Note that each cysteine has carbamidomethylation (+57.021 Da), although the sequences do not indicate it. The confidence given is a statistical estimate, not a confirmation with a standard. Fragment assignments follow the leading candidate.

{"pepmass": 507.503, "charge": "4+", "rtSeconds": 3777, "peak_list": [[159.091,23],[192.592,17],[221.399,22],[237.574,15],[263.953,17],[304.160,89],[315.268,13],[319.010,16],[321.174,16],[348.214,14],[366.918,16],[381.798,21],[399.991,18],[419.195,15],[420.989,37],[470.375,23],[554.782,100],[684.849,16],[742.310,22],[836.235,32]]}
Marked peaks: 159.091 is Imm-W; 304.160 is y2; 419.195 is y3; 554.782 is y8^2; 684.849 is y10^2
Proposed sequence: GPNSATMFIPLRHWDER - 0.90
PTMs: none; Molecular formula: C90H135N27O25S; Calculated monoisotopic mass: 2025.9843 Da; Bonds covered: 4 of 16; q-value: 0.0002; Measured neutral mass: 2025.983 Da; Order not shown by the fragments: G1-M7, F8-I9, P10-W14, E16-R17

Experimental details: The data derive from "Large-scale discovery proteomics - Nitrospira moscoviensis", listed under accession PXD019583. The analysed material came from Nitrospira moscoviensis. Recorded for this sample: run type: fraction series; strain: M-1; genome: NZ_CP011801.1; material: cells; medium: NOB mineral salts medium with nitrite; setting: membrane bioreactor, steady state; extract: soluble protein fraction, high pH reversed-phase fractionated; fraction: high pH fraction 7. Protease: trypsin. Instrument | Q Exactive.